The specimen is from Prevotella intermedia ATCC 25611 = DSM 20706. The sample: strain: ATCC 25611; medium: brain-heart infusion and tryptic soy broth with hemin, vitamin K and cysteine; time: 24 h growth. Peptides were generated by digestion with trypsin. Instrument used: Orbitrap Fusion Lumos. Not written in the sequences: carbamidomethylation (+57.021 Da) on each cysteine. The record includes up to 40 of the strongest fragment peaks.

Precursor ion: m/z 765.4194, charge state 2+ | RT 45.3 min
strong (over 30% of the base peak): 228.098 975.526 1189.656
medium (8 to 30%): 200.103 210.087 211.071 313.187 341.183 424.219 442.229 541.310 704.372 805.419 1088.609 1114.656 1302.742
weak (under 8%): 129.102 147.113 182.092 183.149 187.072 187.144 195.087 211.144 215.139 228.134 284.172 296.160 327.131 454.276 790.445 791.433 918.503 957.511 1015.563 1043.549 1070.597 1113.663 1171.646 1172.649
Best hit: [Acetyl]-NAITLGLTYSLGHK 80%
Labelled peaks: 129.102 (y1-18), 147.113 (y1), 187.144 (internal-IT-28), 195.087 (internal-GH), 200.103 (a2), 210.087 (b2-18), 211.071 (b2-17), 215.139 (internal-IT), 228.098 (b2), 284.172 (y2), 313.187 (a3), 341.183 (b3), 424.219 (b4-18), 442.229 (b4), 454.276 (y4), 541.310 (y5), 704.372 (y6), 805.419 (y7), 918.503 (y8), 957.511 (y9-18), 975.526 (y9), 1070.597 (y10-18), 1088.609 (y10), 1171.646 (b11-18), 1172.649 (b11-18 isotope), 1189.656 (b11), 1302.742 (y12)